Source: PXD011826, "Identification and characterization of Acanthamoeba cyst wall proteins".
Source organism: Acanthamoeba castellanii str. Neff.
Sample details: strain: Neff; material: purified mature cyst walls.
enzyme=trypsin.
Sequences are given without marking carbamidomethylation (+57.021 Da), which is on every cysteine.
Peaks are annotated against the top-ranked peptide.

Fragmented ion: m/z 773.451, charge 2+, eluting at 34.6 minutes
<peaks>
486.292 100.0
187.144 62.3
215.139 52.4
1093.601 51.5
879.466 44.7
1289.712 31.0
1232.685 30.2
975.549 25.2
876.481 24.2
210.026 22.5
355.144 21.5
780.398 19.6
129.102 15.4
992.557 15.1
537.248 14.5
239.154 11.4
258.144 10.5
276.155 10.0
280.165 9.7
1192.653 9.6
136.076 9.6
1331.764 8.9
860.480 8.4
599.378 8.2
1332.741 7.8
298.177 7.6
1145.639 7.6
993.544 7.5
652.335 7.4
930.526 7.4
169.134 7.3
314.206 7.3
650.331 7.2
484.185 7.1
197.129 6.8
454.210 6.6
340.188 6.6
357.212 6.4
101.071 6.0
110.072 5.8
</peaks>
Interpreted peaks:
  276.155 y2 +EK
  486.292 y4 +PI
  599.378 y5 +I
  876.481 y7 +NY
  975.549 y8 +V
  1232.685 y11 +SGL
  1331.764 y12 +V
  215.139 b2 +TI
  314.206 b3 +V
  129.102 y1-H2O
  258.144 y2-H2O
  197.129 b2-H2O
  187.144 a2
  340.188 PIE internal
  357.212 IVSG internal
  136.076 immonium Y
Peptide: TIVSGLVNYIPIEK
P(correct): 99%
Mods: none
Monoisotopic mass: 1544.8814 Da
Protein match: Tyrosine--tRNA ligase (ACA1_069770, L8HDT0)
Residues: 440-453
Precursor neutral mass: 1544.887 Da